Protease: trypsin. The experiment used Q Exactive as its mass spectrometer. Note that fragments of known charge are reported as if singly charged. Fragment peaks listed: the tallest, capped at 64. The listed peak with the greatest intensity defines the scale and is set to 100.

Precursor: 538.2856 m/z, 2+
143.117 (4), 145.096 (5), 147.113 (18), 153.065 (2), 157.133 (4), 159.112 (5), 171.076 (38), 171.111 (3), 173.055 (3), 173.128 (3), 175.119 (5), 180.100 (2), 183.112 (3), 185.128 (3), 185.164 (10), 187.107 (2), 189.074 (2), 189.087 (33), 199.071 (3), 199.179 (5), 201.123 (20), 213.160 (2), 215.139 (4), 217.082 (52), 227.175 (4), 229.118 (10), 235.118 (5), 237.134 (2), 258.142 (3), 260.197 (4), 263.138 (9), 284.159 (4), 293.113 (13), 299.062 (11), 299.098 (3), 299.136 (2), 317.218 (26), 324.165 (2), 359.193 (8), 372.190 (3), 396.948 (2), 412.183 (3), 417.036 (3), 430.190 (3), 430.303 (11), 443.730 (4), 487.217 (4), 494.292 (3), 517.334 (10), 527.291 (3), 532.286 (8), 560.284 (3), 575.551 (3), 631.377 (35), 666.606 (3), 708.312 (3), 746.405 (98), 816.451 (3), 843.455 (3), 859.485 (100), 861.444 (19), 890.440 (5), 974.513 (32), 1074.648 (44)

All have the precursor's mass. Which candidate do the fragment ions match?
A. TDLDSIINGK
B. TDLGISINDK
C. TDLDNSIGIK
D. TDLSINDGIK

C fits best. Ion types: b and y; matched: 6 for A, 5 for B, 10 for C and 7 for D.

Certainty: secure, 99%
Peak identities: 147.113 y_1 | 260.197 y_2 | 317.218 y_3 | 430.303 y_4 | 517.334 y_5 | 631.377 y_6 | 746.405 y_7 | 859.485 y_8 | 974.513 y_9 | 217.082 b_2 | 199.071 b_2-H2O | 189.087 a_2 | 143.117 internal IG-CO | 171.111 internal IG | 173.128 internal SI-CO | 183.112 internal SI-H2O | 201.123 internal SI | 229.118 internal DL | 372.190 internal NSIG | 430.190 internal LDNS